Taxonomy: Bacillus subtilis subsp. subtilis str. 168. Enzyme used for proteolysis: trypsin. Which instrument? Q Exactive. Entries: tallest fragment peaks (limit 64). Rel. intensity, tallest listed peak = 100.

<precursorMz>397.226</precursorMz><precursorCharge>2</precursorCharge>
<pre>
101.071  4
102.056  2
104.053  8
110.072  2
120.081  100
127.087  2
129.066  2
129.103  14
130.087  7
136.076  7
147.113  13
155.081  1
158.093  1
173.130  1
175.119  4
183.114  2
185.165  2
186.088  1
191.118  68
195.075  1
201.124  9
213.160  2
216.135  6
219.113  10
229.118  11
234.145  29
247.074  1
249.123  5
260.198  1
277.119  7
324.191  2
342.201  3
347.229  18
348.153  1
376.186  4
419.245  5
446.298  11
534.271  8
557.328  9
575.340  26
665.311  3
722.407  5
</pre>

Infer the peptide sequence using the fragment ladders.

At charge 2+, a precursor m/z of 397.226 gives a neutral mass of 792.437 Da.

y-ion series, C-terminus onward, starting at 19.018 (water plus a proton):
y1 147.113: +128.095 = K
y2 234.145: +87.032 = S
y3 347.229: +113.084 = L/I
y4 446.298: +99.069 = V
y5 575.340: +129.042 = E
y6 722.407: +147.067 = F
Gap from the last y ion to MH+: 71.04 = A

b series (read from the N-terminus; start 1.007, a proton):
b2 219.113: +218.106 = a gap that could be A + F
b3 348.153: +129.040 = E

AFEVLSK is the matched peptide, and its calculated mass is 792.438 Da. The steps do not tell L from I, so the letters chosen there are not shown by the ladders.

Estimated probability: 0.99
Annotation: y1+ +K 147.113, y2+ +S 234.145, y3+ +L 347.229, y4+ +V 446.298, y5+ +E 575.340, y6+ +F 722.407, b2+ +AF 219.113, b3+ +E 348.153, y1-H2O+ 129.103, y1-NH3+ 130.087, y2-H2O+ 216.135, y5-H2O+ 557.328, a2+ 191.118, int LS-CO 173.130, int LS-H2O 183.114, int VL-CO 185.165, int LS 201.124, int VL 213.160, int EV 229.118, int FE-CO 249.123, int FE 277.119, int EVL-H2O 324.191, int EVL 342.201, int FEV 376.186, imm(E) 102.056, imm(F) 120.081